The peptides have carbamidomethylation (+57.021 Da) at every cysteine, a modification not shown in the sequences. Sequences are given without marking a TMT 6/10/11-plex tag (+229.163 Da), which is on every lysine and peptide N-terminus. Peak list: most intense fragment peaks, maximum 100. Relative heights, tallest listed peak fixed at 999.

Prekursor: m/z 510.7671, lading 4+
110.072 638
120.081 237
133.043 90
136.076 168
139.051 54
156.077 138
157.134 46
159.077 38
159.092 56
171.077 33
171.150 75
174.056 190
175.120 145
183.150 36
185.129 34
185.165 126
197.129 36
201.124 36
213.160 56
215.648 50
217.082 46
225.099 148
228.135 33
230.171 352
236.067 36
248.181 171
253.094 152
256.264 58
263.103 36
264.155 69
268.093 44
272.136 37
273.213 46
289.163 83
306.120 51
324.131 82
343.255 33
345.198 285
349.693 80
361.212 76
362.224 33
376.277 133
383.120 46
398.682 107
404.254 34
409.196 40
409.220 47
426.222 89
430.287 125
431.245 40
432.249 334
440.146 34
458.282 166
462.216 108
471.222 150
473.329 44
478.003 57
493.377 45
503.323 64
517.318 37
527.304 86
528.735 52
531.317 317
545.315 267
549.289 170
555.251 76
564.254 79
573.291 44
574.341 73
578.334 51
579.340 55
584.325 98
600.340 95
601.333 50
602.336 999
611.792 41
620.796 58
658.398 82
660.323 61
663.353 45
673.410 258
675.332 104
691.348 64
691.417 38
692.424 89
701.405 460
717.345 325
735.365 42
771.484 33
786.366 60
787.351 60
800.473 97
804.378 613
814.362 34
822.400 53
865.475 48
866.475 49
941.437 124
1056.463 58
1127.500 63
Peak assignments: 110.072 [immonium H], 120.081 [immonium F], 157.134 [int LA-CO], 175.120 [y(1)], 185.129 [int LA], 185.165 [int VL-CO], 201.124 [int IS], 213.160 [int VL], 225.099 [int HS], 230.171 [whole tag], 253.094 [int DH], 272.136 [y(2)-NH3], 289.163 [y(2)], 324.131 [int ADH], 345.198 [b(1)], 409.196 [y(3)-NH3], 426.222 [y(3)], 430.287 [a(2)], 458.282 [b(2)], 462.216 [y(8)-H2O 2+], 471.222 [y(8) 2+], 517.318 [a(3)], 527.304 [b(3)-H2O], 528.735 [y(9) 2+], 545.315 [b(3)], 555.251 [y(10)-H2O 2+], 564.254 [y(10) 2+], 573.291 [y(4)], 574.341 [a(4)], 584.325 [b(4)-H2O], 602.336 [b(4)], 611.792 [y(11)-H2O 2+], 620.796 [y(11) 2+], 660.323 [y(5)], 673.410 [a(5)], 701.405 [b(5)], 717.345 [y(6)], 786.366 [y(7)-H2O], 787.351 [y(7)-NH3], 800.473 [b(6)], 804.378 [y(7)], 941.437 [y(8)], 1056.463 [y(9)], 1127.500 [y(10)]
Candidates, best first:
* N[Deamidated]ISGVVLADHSGSFHNR [99%]
PTMs: deamidation on N1
Mass error: +0.3 ppm
Bond coverage: 16 of 16
Source protein: Nicastrin (Ncstn, P57716)
Residues: 434-450
Organism: Mus musculus
Residues whose order the peaks leave open: none

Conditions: Taxonomy: Mus musculus. Experimental condition: strain: C57BL/6J; material: pancreatic islets.